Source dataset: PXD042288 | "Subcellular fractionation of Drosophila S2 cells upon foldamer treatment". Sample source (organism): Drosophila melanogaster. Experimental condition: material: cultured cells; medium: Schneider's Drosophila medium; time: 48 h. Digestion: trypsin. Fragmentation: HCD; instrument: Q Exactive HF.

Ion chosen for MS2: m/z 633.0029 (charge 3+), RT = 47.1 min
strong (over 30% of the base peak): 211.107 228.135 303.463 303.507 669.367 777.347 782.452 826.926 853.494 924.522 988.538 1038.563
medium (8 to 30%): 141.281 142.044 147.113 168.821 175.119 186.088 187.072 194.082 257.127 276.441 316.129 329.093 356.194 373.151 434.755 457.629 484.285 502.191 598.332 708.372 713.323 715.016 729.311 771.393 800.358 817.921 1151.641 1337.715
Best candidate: VQQGFGELNAAIANHSIK (confidence 99%)
Modified residues: none
Elemental formula: C83H133N25O26
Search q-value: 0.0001
Taxon: Drosophila melanogaster
Neutral mass: 1895.987 Da
Order not shown by the fragments: V1-Q2, G4-F5, G6-E7, H15-I17
Fragment annotation: 147.11 (y1), 484.29 (y4), 598.33 (y5), 669.37 (y6), 782.45 (y7), 853.49 (y8), 924.52 (y9), 1038.56 (y10), 1151.64 (y11), 1337.72 (y13), 771.39 (y15^2+), 228.14 (b2), 356.19 (b3), 826.93 (y16-NH3^2+), 211.11 (b2-NH3), 729.31 (b7-NH3), 186.09 (internal QG), 187.07 (internal GE)